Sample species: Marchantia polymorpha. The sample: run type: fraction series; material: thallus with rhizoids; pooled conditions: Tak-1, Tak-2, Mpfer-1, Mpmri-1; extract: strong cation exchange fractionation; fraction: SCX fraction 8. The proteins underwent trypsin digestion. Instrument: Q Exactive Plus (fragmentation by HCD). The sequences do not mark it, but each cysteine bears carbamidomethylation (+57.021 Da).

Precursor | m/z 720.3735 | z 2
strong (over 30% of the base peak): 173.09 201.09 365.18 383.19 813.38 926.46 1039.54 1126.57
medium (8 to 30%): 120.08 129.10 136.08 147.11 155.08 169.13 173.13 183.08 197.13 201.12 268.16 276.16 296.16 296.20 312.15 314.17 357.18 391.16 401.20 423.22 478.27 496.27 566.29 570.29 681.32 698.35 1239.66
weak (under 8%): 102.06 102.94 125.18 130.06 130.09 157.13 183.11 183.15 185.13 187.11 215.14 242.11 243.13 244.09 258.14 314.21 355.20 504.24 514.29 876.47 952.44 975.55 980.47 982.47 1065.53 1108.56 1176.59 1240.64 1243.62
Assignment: EAISLLDQFFEK (prob. 0.99)
Calculated monoisotopic mass: 1438.7344 Da
Mass error: -1.4 ppm
Share of listed intensity explained: 77%
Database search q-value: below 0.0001
Precursor neutral mass: 1438.732 Da
Order taken from the database: E1-A2
Fragment matches: 147.11 y1+; 276.16 y2+; 423.22 y3+; 570.29 y4+; 698.35 y5+; 813.38 y6+; 926.46 y7+; 1039.54 y8+; 1126.57 y9+; 1239.66 y10+; 201.09 b2+; 314.17 b3+; 401.20 b4+; 514.29 b5+; 129.10 y1-H2O+; 130.09 y1-NH3+; 258.14 y2-H2O+; 681.32 y5-NH3+; 1108.56 y9-H2O+; 183.08 b2-H2O+; 296.16 b3-H2O+; 383.19 b4-H2O+; 496.27 b5-H2O+; 102.06 a1+; 173.09 a2+; 157.13 int(AI-CO); 173.13 int(IS-CO); 183.11 int(IS-H2O); 185.13 int(AI); 201.12 int(IS); 244.09 int(DQ); 296.20 int(ISL-H2O); 314.21 int(ISL); 357.18 int(LDQ); 391.16 int(DQF); 504.24 int(LDQF); 120.08 Imm-F